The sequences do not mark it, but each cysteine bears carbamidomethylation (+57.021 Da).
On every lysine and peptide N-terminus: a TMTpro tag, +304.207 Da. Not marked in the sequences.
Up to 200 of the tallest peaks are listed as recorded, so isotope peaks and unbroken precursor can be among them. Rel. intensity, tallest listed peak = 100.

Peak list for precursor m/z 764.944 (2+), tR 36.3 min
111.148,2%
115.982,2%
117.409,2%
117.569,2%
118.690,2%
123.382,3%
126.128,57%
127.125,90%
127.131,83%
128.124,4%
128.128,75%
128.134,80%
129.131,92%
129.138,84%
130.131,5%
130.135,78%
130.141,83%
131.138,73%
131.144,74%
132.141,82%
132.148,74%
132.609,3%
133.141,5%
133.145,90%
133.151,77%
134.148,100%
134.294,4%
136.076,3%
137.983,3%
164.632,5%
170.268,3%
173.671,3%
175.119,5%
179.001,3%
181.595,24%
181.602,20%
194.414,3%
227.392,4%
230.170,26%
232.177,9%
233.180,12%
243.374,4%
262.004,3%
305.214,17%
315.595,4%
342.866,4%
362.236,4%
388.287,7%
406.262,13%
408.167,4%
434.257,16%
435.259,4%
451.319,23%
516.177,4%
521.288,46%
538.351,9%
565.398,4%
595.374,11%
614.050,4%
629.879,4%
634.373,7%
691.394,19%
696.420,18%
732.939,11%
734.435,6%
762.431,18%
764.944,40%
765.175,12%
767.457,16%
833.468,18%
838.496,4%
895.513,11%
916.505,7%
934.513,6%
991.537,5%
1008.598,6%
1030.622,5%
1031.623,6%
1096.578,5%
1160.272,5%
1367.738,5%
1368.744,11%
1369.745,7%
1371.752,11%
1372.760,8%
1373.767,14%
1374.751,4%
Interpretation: TDLGAATGSK [99%]
Mods: only the fixed ones
Calculated mass: 1527.8754 Da
Intensity explained: 84%
Bond coverage: 9 of 9
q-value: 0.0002
Protein's organism: Mus musculus
Neutral mass: 1527.873 Da
Peaks accounted for: 126.128 [tag reporter]; 127.125 [tag reporter]; 127.131 [tag reporter]; 128.124 [tag reporter]; 128.128 [tag reporter]; 128.134 [tag reporter]; 129.131 [tag reporter]; 129.138 [tag reporter]; 130.131 [tag reporter]; 130.135 [tag reporter]; 130.141 [tag reporter]; 131.138 [tag reporter]; 131.144 [tag reporter]; 132.141 [tag reporter]; 132.148 [tag reporter]; 133.141 [tag reporter]; 133.145 [tag reporter]; 133.151 [tag reporter]; 134.148 [tag reporter]; 305.214 [cleaved tag]; 406.262 [b1]; 451.319 [y1]; 521.288 [b2]; 538.351 [y2]; 595.374 [y3]; 634.373 [b3]; 691.394 [b4]; 696.420 [y4]; 734.435 [a5]; 762.431 [b5]; 764.944 [parent 2+]; 767.457 [y5]; 833.468 [b6]; 838.496 [y6]; 895.513 [y7]; 916.505 [b7-H2O]; 934.513 [b7]; 991.537 [b8]; 1008.598 [y8]

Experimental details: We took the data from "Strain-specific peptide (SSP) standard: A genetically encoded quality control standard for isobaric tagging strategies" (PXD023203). Source species: Mus musculus. Experimental condition: material: liver; mixed channels: liver from 8 mouse strains (129S1/SvImJ, A/J, C57BL/6J, CAST/EiJ, NOD/ShiLtJ, NZO/HlLtJ, PWK/PhJ, WSB/EiJ). Enzyme: trypsin. Recorded with HCD fragmentation (instrument: Orbitrap Eclipse).